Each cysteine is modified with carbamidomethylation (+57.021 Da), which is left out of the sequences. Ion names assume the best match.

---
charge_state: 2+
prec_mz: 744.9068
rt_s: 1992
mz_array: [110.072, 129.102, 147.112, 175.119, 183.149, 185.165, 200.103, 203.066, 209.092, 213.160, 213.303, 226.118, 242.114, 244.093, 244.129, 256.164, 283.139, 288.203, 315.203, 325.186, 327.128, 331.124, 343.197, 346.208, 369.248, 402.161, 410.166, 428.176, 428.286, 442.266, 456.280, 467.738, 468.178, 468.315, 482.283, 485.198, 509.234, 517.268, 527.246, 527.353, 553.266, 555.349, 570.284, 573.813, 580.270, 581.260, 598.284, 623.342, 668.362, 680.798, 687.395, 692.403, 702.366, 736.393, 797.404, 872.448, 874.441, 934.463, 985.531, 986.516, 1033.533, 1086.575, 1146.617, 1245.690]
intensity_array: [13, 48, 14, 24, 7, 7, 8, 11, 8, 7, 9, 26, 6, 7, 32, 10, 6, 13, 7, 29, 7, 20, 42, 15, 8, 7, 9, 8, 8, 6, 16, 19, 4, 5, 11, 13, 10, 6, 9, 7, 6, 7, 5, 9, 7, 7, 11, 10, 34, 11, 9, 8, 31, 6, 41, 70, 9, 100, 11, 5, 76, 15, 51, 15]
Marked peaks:
y1 +R: 175.12
y2 +L: 288.20
y4 +GH: 482.28
y5 +W: 668.36
y6 +E: 797.40
y7 +H: 934.46
y7++: 467.74
y8 +V: 1033.53
y8++: 517.27
y9 +I: 1146.62
y9++: 573.81
y10 +V: 1245.69
y10++: 623.34
y11++ +K: 687.40
b2 +DK: 244.13
b3 +V: 343.20
b4 +I: 456.28
b5 +V: 555.35
b6 +H: 692.40
b2-H2O: 226.12
b3-H2O: 325.19
a3: 315.20
a4: 428.29
a5: 527.35
parent-NH3++: 736.39
int. VI-CO: 185.17
int. VI: 213.16
imm H: 110.07
Peptide matches:
1) DKVIVHEWGHLR (99%)
PTMs: none
Monoisotopic mass: 1487.7997 Da
Matched intensity: 59%
Bond coverage: 10 of 11
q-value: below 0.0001
From protein: VWFA domain-containing protein (DPMN_143807, A0A9D4JKC9)
Order not fixed by the main ion series: G9-H10
Further peaks fit a co-eluting peptide: SDQATLPDNTVAQK [z=2] - y1 147.11, b2 203.07, b3 331.12, y3 346.21, b4 402.16, y8 872.45, y9 985.53, y10 1086.58

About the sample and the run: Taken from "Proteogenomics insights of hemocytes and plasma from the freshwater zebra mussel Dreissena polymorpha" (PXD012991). Species: Dreissena polymorpha. Proteolytic enzyme: trypsin. Run on Q Exactive.